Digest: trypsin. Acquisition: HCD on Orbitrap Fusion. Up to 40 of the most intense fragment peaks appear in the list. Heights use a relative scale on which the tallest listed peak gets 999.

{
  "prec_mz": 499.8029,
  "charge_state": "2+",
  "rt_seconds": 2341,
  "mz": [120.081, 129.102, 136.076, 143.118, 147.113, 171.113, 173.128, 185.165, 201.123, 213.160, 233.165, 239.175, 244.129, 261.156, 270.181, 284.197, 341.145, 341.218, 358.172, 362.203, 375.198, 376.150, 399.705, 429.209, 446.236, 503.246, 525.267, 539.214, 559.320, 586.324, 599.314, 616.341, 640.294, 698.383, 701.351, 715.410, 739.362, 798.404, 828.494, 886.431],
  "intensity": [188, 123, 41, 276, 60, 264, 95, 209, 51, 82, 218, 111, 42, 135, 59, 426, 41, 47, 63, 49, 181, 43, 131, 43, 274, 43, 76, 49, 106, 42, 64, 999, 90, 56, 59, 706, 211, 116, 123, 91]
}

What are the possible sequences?
GLIVGIANNK
Certainty: near certain

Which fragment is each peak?
- y1-H2O, 129.102
- a2, 143.118
- y1, 147.113
- b2, 171.113
- internal-IV-CO, 185.165
- internal-IV, 213.160
- y2-NH3, 244.129
- y2, 261.156
- internal-IVG, 270.181
- b3, 284.197
- internal-VGIA, 341.218
- y3-NH3, 358.172
- y3, 375.198
- y4-NH3, 429.209
- y4, 446.236
- y5, 559.320
- y6-NH3, 599.314
- y6, 616.341
- y7-NH3, 698.383
- y7, 715.410
- y8, 828.494
Apparently also in the isolation window: LFVDYTNK/2 at m/z 500.26, with y3 362.203, y4 525.267, y5 640.294, b6 739.362, y7 886.431